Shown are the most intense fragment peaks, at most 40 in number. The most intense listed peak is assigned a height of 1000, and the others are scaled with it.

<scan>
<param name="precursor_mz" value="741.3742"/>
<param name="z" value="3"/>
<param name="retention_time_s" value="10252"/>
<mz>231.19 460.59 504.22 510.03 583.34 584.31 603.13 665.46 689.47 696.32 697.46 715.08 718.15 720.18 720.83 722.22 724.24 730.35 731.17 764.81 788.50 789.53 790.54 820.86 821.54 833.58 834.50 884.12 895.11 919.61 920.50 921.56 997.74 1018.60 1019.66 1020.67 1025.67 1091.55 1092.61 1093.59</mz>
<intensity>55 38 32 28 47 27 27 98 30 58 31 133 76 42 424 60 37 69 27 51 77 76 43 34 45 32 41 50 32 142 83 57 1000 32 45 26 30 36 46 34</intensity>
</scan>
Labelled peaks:
583.34: y4
696.32: y5
833.58: y6
920.50: y7
1091.55: y9
718.15: y12²⁺
689.47: b4
788.50: b5
919.61: b6
1018.60: b7
697.46: y5 13C
921.56: y7 13C
Putative IDs:
1. (tmt)-C(cam)IDAVMVLGNSHLFM(ox)NR (prob. 0.99)
Formula: C92[13C]4H157N26[15N]O27S3; Precursor error: -0.1 ppm; Backbone bonds with an ion: 9 of 16; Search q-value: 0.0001; Measured neutral mass: 2221.101 Da; Stretches of unproven order: C1-A4, G9-N10, F14-R17

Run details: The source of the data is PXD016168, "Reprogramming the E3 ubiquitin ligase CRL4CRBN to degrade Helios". Organism(s): Homo sapiens. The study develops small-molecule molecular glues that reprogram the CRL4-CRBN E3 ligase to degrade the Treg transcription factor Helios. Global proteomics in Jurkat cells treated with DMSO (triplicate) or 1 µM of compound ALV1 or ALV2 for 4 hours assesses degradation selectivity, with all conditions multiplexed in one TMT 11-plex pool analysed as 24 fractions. Conditions of this sample: run type: fraction series; strain: Jurkat; material: cells; health: T-cell acute lymphoblastic leukemia cell line; time: 4 hours; tmt channels: vehicle (DMSO) x3, ALV1 1 µM, ALV2 1 µM; fraction: 19. Protease: trypsin. These are CID spectra acquired on Orbitrap Fusion Lumos. The fragment scans are low resolution (about ±0.5 m/z).